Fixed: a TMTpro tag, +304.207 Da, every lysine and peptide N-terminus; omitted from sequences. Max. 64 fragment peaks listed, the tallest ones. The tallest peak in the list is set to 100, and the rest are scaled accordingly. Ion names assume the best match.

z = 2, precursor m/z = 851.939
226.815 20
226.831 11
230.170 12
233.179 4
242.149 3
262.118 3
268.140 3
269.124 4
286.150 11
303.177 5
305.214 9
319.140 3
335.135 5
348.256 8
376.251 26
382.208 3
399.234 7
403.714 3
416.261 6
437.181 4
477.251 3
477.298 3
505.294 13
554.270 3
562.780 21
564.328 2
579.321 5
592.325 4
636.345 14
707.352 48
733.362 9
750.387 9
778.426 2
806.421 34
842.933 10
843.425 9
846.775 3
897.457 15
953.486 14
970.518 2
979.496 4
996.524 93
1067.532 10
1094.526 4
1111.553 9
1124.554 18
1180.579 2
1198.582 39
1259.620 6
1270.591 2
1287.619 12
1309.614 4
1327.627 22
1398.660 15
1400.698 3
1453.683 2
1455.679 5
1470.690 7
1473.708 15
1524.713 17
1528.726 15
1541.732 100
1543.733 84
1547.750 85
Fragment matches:
- 303.177: y2
- 416.261: y3
- 579.321: y4
- 636.345: y5
- 750.387: y6
- 897.457: y7
- 996.524: y8
- 1111.553: y9
- 1198.582: y10
- 1327.627: y11
- 376.251: b1
- 505.294: b2
- 592.325: b3
- 707.352: b4
- 806.421: b5
- 953.486: b6
- 1067.532: b7
- 1124.554: b8
- 1287.619: b9
- 1400.698: b10
- 286.150: y2-NH3
- 399.234: y3-NH3
- 733.362: y6-NH3
- 979.496: y8-NH3
- 1094.526: y9-NH3
- 1180.579: y10-H2O
- 1309.614: y11-H2O
- 1270.591: b9-NH3
- 348.256: a1
- 477.298: a2
- 564.328: a3
- 778.426: a5
- 1259.620: a9
- 842.933: precursor-H2O++
- 843.425: precursor-NH3++
- 242.149: int(IQ)
- 262.118: int(FN)
- 319.140: int(FNG)
- 335.135: int(NGY)
- 305.214: cleaved tag
Potential peptides:
  AESDVFNGYIQR	0.99
PTMs: only the fixed ones; Formula: C69[13C]7H116N18[15N]2O24; Intensity explained: 53%; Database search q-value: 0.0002; Species: Bdellovibrio bacteriovorus; Order taken from the database: Q11-R12

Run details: Sample origin: Bdellovibrio bacteriovorus HD100. Digest: trypsin. The spectra were recorded on Orbitrap Fusion Lumos.